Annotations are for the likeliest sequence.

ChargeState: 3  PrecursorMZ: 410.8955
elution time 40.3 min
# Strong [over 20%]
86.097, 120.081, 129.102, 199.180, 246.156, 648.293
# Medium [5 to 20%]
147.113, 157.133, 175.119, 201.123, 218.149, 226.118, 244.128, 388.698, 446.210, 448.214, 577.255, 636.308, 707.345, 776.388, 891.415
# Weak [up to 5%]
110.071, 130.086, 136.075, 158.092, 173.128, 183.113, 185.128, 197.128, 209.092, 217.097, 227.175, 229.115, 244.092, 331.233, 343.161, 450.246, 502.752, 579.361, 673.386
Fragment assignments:
* 175.119 = y1
* 246.156 = y2
* 448.214 = y4
* 577.255 = y5
* 648.293 = y6
* 776.388 = y7
* 388.698 = y7^2
* 891.415 = y8
* 446.210 = y8^2
* 502.752 = y9^2
* 227.175 = b2
* 158.092 = y1-NH3
* 199.180 = a2
* 244.128 = int DK
* 86.097 = immonium L/I
Rank 1: IIIDKAESDAR
Conf.: firm
Other contenders: -
PTMs: none
Calculated mass: 1229.6616 Da
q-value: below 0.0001
Stretches of unproven order: S8-D9

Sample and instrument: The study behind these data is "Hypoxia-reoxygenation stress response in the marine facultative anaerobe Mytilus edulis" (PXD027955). The analysed material came from Mytilus edulis. Sample conditions: material: digestive gland mitochondria; extract: phosphoprotein enrichment; treatment: hypoxia-reoxygenation (10 min anoxia, 15 min reoxygenation). Digestion was done with trypsin. For these measurements the instrument was Q Exactive.